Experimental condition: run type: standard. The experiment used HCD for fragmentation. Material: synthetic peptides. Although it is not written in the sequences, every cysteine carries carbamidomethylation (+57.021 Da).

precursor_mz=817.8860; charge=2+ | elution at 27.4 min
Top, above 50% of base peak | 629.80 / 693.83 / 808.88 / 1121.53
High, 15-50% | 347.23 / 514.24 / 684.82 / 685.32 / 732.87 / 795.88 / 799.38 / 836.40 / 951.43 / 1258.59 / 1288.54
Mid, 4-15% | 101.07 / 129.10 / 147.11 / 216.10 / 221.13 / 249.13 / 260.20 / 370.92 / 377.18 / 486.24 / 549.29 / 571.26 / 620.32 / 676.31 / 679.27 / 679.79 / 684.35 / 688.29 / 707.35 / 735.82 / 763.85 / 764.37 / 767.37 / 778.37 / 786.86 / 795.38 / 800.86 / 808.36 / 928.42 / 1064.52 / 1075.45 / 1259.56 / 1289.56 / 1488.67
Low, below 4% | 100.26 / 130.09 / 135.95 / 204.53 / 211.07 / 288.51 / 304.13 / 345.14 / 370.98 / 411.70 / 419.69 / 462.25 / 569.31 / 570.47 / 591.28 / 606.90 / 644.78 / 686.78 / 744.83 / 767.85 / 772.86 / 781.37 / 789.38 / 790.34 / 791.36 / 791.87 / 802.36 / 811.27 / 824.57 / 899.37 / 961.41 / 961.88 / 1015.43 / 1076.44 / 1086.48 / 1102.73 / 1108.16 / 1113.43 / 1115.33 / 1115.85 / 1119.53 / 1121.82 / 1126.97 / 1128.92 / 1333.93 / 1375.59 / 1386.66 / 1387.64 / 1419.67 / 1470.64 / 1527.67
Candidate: TFQHGLDESASDSLK (confidence 0.99)
Modifications: none | Chemical formula: C69H107N19O27 | Calculated monoisotopic mass: 1633.7584 Da | Error: -0.6 ppm | Intensity explained: 75% | Backbone bonds with an ion: 14 of 14 | Measured neutral mass: 1633.757 Da | Order taken from the database: none
Fragment annotation:
- imm Q, 101.07
- y_1-H2O, 129.10
- y_1-NH3, 130.09
- y_1, 147.11
- a_2, 221.13
- b_2, 249.13
- y_2, 260.20
- y_3, 347.23
- b_3, 377.18
- y_4, 462.25
- b_4, 514.24
- y_5, 549.29
- b_5, 571.26
- y_6, 620.32
- y_12^2, 629.80
- b_12^2, 644.78
- b_13-H2O^2, 679.27
- b_13-NH3^2, 679.79
- b_6, 684.35
- y_13-H2O^2, 684.82
- y_13-NH3^2, 685.32
- b_13^2, 688.29
- y_13^2, 693.83
- y_7, 707.35
- b_14-H2O^2, 735.82
- b_14^2, 744.83
- y_14^2, 767.37
- b_7-H2O, 781.37
- b_7, 799.38
- precursor-H2O^2, 808.88
- y_8, 836.40
- b_8, 928.42
- y_9, 951.43
- b_9, 1015.43
- y_10, 1064.52
- b_10, 1086.48
- y_11, 1121.53
- y_12, 1258.59
- b_12, 1288.54
- b_13, 1375.59
- y_13, 1386.66
- b_14-H2O, 1470.64
- b_14, 1488.67